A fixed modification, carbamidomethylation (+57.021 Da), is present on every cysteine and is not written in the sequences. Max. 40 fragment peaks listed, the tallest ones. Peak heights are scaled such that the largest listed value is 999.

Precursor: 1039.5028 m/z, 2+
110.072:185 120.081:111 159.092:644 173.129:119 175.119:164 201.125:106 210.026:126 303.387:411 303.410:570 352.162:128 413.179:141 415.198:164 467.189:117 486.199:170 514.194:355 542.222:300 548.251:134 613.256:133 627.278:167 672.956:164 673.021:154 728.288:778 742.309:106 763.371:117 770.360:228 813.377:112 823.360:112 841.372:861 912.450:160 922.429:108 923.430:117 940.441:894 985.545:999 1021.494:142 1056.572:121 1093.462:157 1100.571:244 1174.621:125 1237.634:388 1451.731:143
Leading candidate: TN(-nh3)EWIDVHDPATNQVVTR
Match confidence: speculative
Marked peaks: y1 = 175.119; y9 = 985.545; y10 = 1100.571; y11 = 1237.634; y13 = 1451.731; b4 = 514.194; b5 = 627.278; b6 = 742.309; b7 = 841.372; b9 = 1093.462; b7-H2O = 823.360; a4 = 486.199; a7 = 813.377; VT-CO internal = 173.129; VT internal = 201.125; DVH internal = 352.162; WID internal = 415.198; DVHD internal = 467.189; immonium H = 110.072; immonium W = 159.092

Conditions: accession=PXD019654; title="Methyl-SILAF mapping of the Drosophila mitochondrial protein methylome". In terms of species, the sample is from Drosophila melanogaster. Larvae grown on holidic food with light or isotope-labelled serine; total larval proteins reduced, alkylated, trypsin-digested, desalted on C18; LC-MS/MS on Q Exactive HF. The protein sample was treated with trypsin for digestion. Fragmentation was carried out by HCD.